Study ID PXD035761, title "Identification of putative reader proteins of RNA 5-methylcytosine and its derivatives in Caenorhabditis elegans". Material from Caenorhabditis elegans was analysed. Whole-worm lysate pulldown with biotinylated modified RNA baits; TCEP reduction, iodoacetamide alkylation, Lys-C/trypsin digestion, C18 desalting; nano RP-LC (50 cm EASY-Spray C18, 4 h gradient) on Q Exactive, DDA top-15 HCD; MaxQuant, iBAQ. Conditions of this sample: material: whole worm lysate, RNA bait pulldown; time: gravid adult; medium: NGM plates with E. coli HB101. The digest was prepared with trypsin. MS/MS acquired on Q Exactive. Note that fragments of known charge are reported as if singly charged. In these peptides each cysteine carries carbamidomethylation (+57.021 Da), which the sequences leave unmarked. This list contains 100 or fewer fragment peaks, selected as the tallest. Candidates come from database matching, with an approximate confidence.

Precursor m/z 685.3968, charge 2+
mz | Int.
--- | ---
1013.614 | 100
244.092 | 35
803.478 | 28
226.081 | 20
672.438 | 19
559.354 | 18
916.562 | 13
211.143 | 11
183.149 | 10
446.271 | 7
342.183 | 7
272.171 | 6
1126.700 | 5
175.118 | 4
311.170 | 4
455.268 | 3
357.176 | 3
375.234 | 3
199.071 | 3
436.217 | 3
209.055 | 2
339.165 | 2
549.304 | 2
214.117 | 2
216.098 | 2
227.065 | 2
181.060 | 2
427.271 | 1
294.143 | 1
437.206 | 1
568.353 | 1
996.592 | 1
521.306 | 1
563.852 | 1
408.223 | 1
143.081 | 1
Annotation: 175.12 is y1 | 375.23 is y3 | 446.27 is y4 | 559.35 is y5 | 672.44 is y6 | 803.48 is y7 | 916.56 is y8 | 1013.61 is y9 | 1126.70 is y10 | 563.85 is y10^2 | 244.09 is b2 | 357.18 is b3 | 996.59 is y9-NH3 | 226.08 is b2-H2O | 227.07 is b2-NH3 | 339.17 is b3-H2O | 436.22 is b4-H2O | 437.21 is b4-NH3 | 549.30 is b5-H2O | 216.10 is a2 | 183.15 is internal LP-CO | 211.14 is internal LP | 342.18 is internal PLM | 455.27 is internal LPLM | 568.35 is internal PLMII
Potential peptides: {"ENLPLMIIASLR": "almost certain, 99%"}
Elemental formula: C61H108N16O17S | Theoretical neutral mass: 1368.7799 Da | Share of listed intensity explained: 93% | Bond coverage: 9 of 11 | Source protein: Acetyl-CoA carboxylase (pod-2, H2L0M0) | Protein positions: 1900-1911 | Measured neutral mass: 1368.779 Da | Order not fixed by the main ion series: E1-N2, S10-L11